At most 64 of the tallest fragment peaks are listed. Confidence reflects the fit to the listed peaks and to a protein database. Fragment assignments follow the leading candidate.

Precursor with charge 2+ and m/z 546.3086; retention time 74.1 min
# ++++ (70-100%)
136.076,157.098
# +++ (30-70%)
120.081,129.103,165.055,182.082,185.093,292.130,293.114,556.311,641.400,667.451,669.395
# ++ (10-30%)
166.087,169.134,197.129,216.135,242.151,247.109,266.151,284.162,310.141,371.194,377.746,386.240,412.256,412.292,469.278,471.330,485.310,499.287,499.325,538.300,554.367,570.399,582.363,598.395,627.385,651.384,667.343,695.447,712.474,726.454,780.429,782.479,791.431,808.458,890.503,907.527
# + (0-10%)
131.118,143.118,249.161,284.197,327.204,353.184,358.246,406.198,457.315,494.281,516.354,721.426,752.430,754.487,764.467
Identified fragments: 182.082 is y1 +Y, 310.141 is y2 +Q, 721.426 is y6, 808.458 is y7 +S, 907.527 is y8 +V, 185.093 is b2 +SP, 284.162 is b3 +V, 371.194 is b4 +S, 499.287 is b5 +K, 556.311 is b6 +G, 669.395 is b7 +I, 782.479 is b8 +L, 292.130 is y2-H2O, 293.114 is y2-NH3, 406.198 is y3-NH3, 791.431 is y7-NH3, 890.503 is y8-NH3, 494.281 is y9-NH3²⁺, 266.151 is b3-H2O, 353.184 is b4-H2O, 538.300 is b6-H2O, 651.384 is b7-H2O, 764.467 is b8-H2O, 157.098 is a2, 641.400 is a7, 754.487 is a8, 169.134 is PV-CO internal, 197.129 is PV internal, 216.135 is SK internal, 242.151 is LQ internal, 284.197 is GIL internal, 386.240 is SKGI internal, 412.256 is PVSK internal, 412.292 is KGIL internal, 469.278 is PVSKG internal, 582.363 is PVSKGI internal, 136.076 is Y immonium
Call: SPVSKGILQY, probability 0.99
Elemental formula: C50H82N12O15
Calculated monoisotopic mass: 1090.6023 Da
Matched intensity: 68%
Backbone bonds with an ion: 8 of 9
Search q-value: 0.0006
From protein: Ribonucleoside-diphosphate reductase large subunit (RRM1, P23921)
Protein's organism: Homo sapiens
Measured neutral mass: 1090.603 Da

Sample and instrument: The sample was obtained from Homo sapiens. Sample conditions: material: lung tumor tissue; clinical group: non-small cell lung carcinoma; extract: MHC class I immunoprecipitation (W6/32), eluted peptides. Digestion enzyme: none used. MS used: orbitrap.